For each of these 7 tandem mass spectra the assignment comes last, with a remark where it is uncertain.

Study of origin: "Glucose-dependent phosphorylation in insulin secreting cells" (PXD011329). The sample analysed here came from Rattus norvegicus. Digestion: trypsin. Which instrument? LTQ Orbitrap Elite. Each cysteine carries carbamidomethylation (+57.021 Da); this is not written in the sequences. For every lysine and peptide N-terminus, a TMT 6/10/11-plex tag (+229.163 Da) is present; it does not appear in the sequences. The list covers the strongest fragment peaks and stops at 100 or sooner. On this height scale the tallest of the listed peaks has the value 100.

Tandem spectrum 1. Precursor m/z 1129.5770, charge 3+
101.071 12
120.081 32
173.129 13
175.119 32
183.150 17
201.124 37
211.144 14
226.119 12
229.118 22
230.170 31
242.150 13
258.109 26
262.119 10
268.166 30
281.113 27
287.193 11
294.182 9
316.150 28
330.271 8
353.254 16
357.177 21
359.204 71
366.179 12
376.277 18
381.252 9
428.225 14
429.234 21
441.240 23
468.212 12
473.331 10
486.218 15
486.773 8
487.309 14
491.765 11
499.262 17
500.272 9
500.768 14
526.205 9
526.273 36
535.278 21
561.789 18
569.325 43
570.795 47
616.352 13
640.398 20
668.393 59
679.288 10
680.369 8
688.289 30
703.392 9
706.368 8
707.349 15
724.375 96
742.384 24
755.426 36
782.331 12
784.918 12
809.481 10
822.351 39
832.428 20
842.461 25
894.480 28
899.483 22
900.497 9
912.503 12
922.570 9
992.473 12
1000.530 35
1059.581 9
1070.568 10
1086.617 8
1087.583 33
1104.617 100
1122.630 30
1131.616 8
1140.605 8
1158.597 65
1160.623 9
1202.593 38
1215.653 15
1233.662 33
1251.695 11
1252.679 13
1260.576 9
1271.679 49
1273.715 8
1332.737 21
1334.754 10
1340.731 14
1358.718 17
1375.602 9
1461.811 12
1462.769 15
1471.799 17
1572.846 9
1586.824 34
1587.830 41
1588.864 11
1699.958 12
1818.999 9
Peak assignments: y1 at 175.119, y3 at 359.204, y4 at 526.205, y7 at 822.351, y11 at 1202.593, b1 at 287.193, b4 at 569.325, b5 at 668.393, b6 at 755.426, b7 at 842.461, b8 at 899.483, b9 at 1000.530, b11 at 1158.597, b12 at 1271.679, b13 at 1358.718, b14 at 1471.799, b15 at 1586.824, y4-H3PO4 at 428.225, y5-H3PO4 at 499.262, y7-H3PO4 at 724.375, y9-H3PO4 at 894.480, y11-H3PO4 at 1104.617, y12-H3PO4 at 1233.662, y13-H3PO4 at 1332.737, y13-NH3^2 at 707.349, a5 at 640.398, internal LS-CO at 173.129, internal PL-CO at 183.150, internal LS at 201.124, internal PL at 211.144, internal PQ at 226.119, internal LD at 229.118, internal LQ at 242.150, internal QE at 258.109, internal PLG at 268.166, internal SLD at 316.150, internal DLQ at 357.177, internal PLGL at 381.252, internal LSLD at 429.234, internal DLQE at 486.218, imm. Q at 101.071, intact tag at 230.170, b15 isotope at 1587.830
Leading candidate: GPGQVSSGTSALSLDLQEVEPLGLPQAS[Phospho]PSR
Match confidence: 0.98

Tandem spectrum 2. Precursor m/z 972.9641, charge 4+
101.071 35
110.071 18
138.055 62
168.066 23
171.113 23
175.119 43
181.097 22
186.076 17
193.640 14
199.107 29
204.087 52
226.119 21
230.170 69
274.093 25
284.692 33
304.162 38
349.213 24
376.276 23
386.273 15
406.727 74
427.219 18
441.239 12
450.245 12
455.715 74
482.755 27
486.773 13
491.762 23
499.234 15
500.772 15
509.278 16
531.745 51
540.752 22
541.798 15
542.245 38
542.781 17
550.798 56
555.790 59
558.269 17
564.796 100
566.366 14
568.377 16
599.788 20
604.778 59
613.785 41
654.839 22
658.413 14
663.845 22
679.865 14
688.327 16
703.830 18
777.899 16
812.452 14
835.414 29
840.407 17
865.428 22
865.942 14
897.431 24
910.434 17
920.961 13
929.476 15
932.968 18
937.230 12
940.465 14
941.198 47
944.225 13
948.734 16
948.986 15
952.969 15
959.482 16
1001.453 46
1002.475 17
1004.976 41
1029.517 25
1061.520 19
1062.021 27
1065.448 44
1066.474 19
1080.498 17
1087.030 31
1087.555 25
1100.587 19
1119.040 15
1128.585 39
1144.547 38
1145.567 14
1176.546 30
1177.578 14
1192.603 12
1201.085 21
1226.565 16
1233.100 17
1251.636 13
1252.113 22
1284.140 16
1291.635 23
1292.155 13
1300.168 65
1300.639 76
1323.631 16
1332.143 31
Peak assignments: y1 at 175.119, y2 at 304.162, y9 at 1065.448, y12^2 at 840.407, y13^2 at 897.431, y15^2 at 1004.976, y16^2 at 1061.520, y17^2 at 1119.040, y18^2 at 1176.546, y19^2 at 1233.100, y21^2 at 1332.143, b1 at 386.273, b1^2 at 193.640, b5 at 910.434, b5^2 at 455.715, b6^2 at 499.234, b8 at 1226.565, b8^2 at 613.785, b9 at 1323.631, y6-CH4SO at 688.327, y9-CH4SO at 1001.453, y13-CH4SO^2 at 865.428, y16-CH4SO^2 at 1029.517, y17-CH4SO^2 at 1087.030, y18-CH4SO^2 at 1144.547, y19-CH4SO^2 at 1201.085, b3-H3PO4 at 568.377, b3-H3PO4^2 at 284.692, b4-H3PO4^2 at 349.213, b5-H3PO4 at 812.452, b5-H3PO4^2 at 406.727, b6-H3PO4^2 at 450.245, b7-H2O at 1080.498, b7-H3PO4^2 at 500.772, b7-H2O^2 at 540.752, b8-H3PO4 at 1128.585, b8-H3PO4^2 at 564.796, b8-H2O^2 at 604.778, b10-H3PO4^2 at 663.845, b10-H2O^2 at 703.830, b12-H3PO4^2 at 777.899, b13-H3PO4^2 at 835.414, internal PTLD at 427.219, internal PTLDD at 542.245, imm. Q at 101.071, intact tag at 230.170, y16^2 isotope at 1062.021
Leading candidate: RIS[Phospho]EDSTQPTLDDISQNQEKPSETAM[Oxidation]EER
Match confidence: 0.99

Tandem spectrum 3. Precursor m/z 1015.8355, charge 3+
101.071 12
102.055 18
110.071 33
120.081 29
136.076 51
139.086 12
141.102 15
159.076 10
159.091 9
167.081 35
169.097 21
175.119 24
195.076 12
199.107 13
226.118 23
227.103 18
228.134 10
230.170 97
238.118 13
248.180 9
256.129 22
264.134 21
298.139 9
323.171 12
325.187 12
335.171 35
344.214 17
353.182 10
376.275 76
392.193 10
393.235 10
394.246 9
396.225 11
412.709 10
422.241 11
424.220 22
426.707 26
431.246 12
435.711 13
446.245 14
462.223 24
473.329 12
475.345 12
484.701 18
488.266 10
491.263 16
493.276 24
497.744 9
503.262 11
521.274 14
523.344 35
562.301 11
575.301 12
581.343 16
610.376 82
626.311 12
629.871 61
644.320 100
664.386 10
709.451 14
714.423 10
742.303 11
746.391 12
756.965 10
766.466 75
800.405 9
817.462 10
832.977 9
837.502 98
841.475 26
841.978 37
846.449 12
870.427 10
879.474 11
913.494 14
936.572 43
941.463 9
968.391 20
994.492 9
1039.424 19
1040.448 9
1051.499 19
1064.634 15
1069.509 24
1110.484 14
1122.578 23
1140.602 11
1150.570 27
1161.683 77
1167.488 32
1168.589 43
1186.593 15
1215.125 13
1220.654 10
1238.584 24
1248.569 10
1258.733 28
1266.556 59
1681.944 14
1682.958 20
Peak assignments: y1 at 376.275, y2 at 523.344, y3 at 610.376, y4 at 709.451, y5 at 766.466, y6 at 837.502, y7 at 936.572, y8 at 1064.634, y9 at 1161.683, y9^2 at 581.343, y10 at 1258.733, y10^2 at 629.871, b1 at 344.214, b2 at 431.246, b3 at 488.266, b4 at 575.301, b5 at 742.303, b7 at 968.391, b8 at 1039.424, b10 at 1167.488, b11 at 1266.556, y11-H3PO4^2 at 664.386, y15-H3PO4 at 1681.944, y15-H3PO4^2 at 841.475, b5-H3PO4 at 644.320, b10-H3PO4 at 1069.509, b11-H3PO4 at 1168.589, internal PA-CO at 141.102, internal AS at 159.076, internal PA at 169.097, internal PE-CO at 199.107, internal PQ at 226.118, internal PE at 227.103, internal QV at 228.134, internal PAS-H2O at 238.118, internal PAS at 256.129, internal PEA at 298.139, internal PPQ at 323.171, internal PQV at 325.187, internal PQVA at 396.225, internal PPQV at 422.241, internal PPQVA at 493.276, imm. Q at 101.071, imm. E at 102.055, imm. F at 120.081, intact tag at 230.170, y15-H3PO4^2 isotope at 841.978, y15-H3PO4 isotope at 1682.958
Leading candidate: NSGSS[Phospho]PEAAGVPASVS[Phospho]PPQVAGVSFK
Match confidence: 0.80
Alternative assignments: NSGSS[Phospho]PEAAGVPAS[Phospho]VSPPQVAGVSFK (confidence 0.15)
Positional isomers that this scan does not fully resolve.

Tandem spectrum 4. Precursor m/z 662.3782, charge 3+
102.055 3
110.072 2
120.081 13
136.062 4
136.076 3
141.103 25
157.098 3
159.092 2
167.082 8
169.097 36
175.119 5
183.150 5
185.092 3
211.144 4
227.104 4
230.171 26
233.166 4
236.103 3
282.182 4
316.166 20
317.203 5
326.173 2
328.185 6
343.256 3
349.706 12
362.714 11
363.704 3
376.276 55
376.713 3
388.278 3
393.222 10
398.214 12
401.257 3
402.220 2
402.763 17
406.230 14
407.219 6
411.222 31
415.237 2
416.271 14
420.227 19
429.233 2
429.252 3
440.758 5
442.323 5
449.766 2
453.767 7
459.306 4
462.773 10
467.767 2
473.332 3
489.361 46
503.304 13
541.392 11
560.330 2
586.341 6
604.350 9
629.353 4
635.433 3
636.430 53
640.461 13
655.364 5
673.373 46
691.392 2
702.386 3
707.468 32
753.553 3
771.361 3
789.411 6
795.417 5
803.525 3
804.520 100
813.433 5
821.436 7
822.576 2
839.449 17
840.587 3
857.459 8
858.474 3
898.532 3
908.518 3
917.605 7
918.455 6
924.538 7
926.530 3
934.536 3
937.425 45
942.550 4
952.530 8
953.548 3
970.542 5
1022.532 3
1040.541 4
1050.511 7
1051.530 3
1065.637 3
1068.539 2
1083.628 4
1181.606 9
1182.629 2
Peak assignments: y1 at 376.276, y2 at 489.361, y3 at 636.430, y4 at 707.468, y5 at 804.520, y5^2 at 402.763, y6 at 917.605, y6^2 at 459.306, y10^2 at 691.392, b1 at 317.203, b2 at 416.271, b3 at 503.304, b4 at 604.350, b9 at 1181.606, b4-H2O at 586.341, b5-H3PO4 at 673.373, b7-H3PO4 at 857.459, b7-H2O at 937.425, b8-H3PO4 at 970.542, b8-H2O at 1050.511, b9-H3PO4 at 1083.628, a2 at 388.278, internal PA-CO at 141.103, internal PS-CO at 157.098, internal PS-H2O at 167.082, internal PA at 169.097, internal LP-CO at 183.150, internal PS at 185.092, internal LP at 211.144, internal LPA at 282.182, internal PAF at 316.166, internal LPAF at 429.252, imm. F at 120.081, intact tag at 230.171
Leading candidate: SVSTS[Phospho]PSILPAFLK
Match confidence: 0.98

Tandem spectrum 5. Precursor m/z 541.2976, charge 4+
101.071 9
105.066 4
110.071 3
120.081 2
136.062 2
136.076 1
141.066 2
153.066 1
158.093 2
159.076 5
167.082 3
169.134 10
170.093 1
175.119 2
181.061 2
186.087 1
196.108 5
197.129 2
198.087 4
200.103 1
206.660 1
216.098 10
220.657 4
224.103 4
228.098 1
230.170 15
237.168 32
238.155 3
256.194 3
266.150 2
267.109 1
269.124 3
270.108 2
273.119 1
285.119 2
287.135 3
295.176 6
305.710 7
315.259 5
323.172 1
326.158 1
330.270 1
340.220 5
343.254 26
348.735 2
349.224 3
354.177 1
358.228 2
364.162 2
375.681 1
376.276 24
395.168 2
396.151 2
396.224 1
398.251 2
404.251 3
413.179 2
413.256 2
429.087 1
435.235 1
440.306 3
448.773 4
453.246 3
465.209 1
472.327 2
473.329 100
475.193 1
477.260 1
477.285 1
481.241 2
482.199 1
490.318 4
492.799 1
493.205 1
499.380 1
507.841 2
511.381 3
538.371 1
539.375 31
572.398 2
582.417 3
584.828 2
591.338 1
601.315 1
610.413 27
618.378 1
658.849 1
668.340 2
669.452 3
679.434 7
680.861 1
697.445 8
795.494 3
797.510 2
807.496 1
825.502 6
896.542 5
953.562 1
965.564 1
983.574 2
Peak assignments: y1 at 376.276, y2 at 473.329, y2^2 at 237.168, y3 at 572.398, y4 at 669.452, b1 at 343.254, b2 at 440.306, b3 at 539.375, b4 at 610.413, b5 at 697.445, b6 at 825.502, b7 at 896.542, b8 at 983.574, y6-H3PO4 at 795.494, y6-H3PO4^2 at 398.251, y7-H3PO4^2 at 448.773, y8-H3PO4 at 953.562, y8-H3PO4^2 at 477.285, y10-H3PO4^2 at 584.828, b5-H2O at 679.434, b6-H2O at 807.496, b8-H2O at 965.564, a1 at 315.259, a3 at 511.381, a4 at 582.417, a6 at 797.510, internal AS-H2O at 141.066, internal QG-CO at 158.093, internal AS at 159.076, internal PV-CO at 169.134, internal QG at 186.087, internal PV at 197.129, internal SQ-H2O at 198.087, internal QA at 200.103, internal SQ at 216.098, internal ASQ-H2O at 269.124, internal SQG at 273.119, internal ASQ at 287.135, imm. Q at 101.071, intact tag at 230.170
Leading candidate: LPVASQASQGTGS[Phospho]PVPK
Match confidence: 0.98

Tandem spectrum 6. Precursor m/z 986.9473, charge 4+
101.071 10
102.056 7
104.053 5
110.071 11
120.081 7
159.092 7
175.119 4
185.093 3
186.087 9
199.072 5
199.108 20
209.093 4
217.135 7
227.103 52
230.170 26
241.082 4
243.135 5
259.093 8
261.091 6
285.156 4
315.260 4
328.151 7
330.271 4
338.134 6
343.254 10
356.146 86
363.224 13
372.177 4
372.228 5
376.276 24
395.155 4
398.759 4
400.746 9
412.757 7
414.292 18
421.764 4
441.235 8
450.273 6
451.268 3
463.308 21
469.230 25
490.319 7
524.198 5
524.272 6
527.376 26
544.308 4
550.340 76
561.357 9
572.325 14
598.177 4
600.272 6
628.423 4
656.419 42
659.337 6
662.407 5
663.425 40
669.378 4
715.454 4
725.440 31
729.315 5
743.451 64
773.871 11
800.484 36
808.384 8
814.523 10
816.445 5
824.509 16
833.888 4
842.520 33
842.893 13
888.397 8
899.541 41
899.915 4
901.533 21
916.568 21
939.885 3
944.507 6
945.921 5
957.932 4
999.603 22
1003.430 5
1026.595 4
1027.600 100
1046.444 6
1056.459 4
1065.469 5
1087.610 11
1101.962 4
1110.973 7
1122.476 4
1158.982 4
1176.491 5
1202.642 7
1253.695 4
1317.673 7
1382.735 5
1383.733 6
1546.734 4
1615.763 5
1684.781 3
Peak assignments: y1 at 376.276, y2 at 463.308, y3 at 550.340, y4 at 663.425, y5 at 800.484, y5^2 at 400.746, y6 at 901.533, y6^2 at 451.268, y7 at 1087.610, y7^2 at 544.308, y8 at 1202.642, y9 at 1317.673, y9^2 at 659.337, y12 at 1546.734, y12^2 at 773.871, b1 at 343.254, b2 at 414.292, b3 at 527.376, b4 at 656.419, b5 at 743.451, b6 at 842.520, b7 at 899.541, b8 at 1027.600, b10 at 1253.695, b11 at 1382.735, y13-H3PO4 at 1615.763, y13-H3PO4^2 at 808.384, y14-H3PO4^2 at 888.397, y17-H3PO4^2 at 1046.444, y18-H3PO4^2 at 1110.973, y19-H3PO4^2 at 1176.491, b5-H2O at 725.440, b6-H2O at 824.509, a1 at 315.260, a4 at 628.423, a5 at 715.454, a6 at 814.523, a8 at 999.603, internal GQ at 186.087, internal PE-CO at 199.108, internal PE-H2O at 209.093, internal PE at 227.103, internal EE-H2O at 241.082, internal LE at 243.135, internal EE at 259.093, internal ME at 261.091, internal VGQ at 285.156, internal PEE-H2O at 338.134, internal PEE at 356.146, internal EEL at 372.177, internal PEEL at 469.230, internal PEELM at 600.272, internal PEELME at 729.315, imm. Q at 101.071, imm. E at 102.056, imm. M at 104.053, imm. H at 110.071, imm. W at 159.092, intact tag at 230.170, b11 isotope at 1383.733
Leading candidate: IALESVGQPEELMESDNCS[Phospho]GGDDDWTHLSSK
Match confidence: 0.98

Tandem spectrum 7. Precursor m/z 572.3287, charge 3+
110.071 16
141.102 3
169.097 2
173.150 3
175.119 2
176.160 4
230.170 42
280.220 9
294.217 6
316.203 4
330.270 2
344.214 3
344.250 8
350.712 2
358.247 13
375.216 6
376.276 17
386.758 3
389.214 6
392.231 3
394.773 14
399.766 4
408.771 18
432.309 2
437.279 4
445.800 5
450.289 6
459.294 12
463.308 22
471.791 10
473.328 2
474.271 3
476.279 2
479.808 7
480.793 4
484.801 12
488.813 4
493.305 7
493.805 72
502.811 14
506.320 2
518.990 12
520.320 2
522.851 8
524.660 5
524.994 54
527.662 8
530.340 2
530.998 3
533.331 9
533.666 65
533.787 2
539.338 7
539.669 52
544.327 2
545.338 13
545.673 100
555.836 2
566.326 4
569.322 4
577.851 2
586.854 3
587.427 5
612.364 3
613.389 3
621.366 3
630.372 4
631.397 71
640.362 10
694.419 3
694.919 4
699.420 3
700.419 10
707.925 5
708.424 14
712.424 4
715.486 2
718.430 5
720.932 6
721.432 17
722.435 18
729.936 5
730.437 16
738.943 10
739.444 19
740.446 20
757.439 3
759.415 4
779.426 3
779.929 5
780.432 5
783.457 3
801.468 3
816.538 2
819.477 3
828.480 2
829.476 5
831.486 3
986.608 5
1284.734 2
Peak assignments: y1 at 376.276, y2 at 463.308, y4 at 631.397, y4^2 at 316.203, b1 at 587.427, b1^2 at 294.217, b2 at 715.486, b2^2 at 358.247, b3 at 816.538, b3^2 at 408.771, b4^2 at 459.294, y4-H2O at 613.389, y5-H3PO4 at 700.419, y5-H3PO4^2 at 350.712, y6-H3PO4 at 801.468, b3-H2O^2 at 399.766, b4-H2O^2 at 450.289, b5-H3PO4 at 986.608, b5-H3PO4^2 at 493.805, b5-H2O^2 at 533.787, b7-H3PO4^2 at 577.851, b8-H3PO4^2 at 621.366, precursor-H3PO4^3 at 539.669, precursor-H2O^3 at 566.326, intact tag at 230.170
Leading candidate: KQTTS[Phospho]PASK
Match confidence: 0.65
Alternative assignments: KQTT[Phospho]SPASK (confidence 0.15); KQT[Phospho]TSPASK (confidence 0.15)
Positional isomers that this scan does not fully resolve.